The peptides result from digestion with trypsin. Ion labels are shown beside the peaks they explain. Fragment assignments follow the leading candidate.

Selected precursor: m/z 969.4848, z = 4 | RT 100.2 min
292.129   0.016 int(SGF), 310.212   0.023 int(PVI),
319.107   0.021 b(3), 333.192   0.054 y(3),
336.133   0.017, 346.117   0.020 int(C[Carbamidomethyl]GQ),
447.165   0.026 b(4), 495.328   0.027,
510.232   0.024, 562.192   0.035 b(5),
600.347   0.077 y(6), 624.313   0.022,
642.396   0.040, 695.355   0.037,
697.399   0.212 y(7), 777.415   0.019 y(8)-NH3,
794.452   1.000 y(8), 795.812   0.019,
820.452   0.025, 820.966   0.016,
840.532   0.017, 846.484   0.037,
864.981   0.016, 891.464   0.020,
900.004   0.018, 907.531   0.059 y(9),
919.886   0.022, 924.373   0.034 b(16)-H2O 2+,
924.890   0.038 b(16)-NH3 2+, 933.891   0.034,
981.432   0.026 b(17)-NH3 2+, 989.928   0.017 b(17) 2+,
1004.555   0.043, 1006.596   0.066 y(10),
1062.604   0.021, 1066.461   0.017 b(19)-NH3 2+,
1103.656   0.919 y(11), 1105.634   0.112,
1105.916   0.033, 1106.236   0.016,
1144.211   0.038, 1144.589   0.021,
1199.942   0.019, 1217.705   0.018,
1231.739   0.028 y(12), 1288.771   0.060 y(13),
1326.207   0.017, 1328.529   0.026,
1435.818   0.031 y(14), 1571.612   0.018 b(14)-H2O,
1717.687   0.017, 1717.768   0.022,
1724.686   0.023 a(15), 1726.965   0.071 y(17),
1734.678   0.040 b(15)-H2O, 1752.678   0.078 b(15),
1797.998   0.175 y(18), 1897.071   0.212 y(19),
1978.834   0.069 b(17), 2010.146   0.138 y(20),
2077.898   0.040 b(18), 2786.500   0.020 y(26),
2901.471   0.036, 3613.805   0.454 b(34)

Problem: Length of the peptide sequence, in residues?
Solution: Residue count: 36.

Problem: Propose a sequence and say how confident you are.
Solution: TC[Carbamidomethyl]GQDGQQVDHTFDYLLVASGFFGKPVIPPPVAASR
ID confidence: 99%

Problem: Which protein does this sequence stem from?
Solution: DUF6314 domain-containing protein (SMACR_01467, A0A8S8ZS00), residues 75 to 110.

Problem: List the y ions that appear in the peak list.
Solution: y3, y6, y7, y8, y9, y10, y11, y12, y13, y14, y17, y18, y19, y20 and y26.

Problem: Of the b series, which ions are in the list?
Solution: b3, b4, b5, b15, b17, b18 and b34.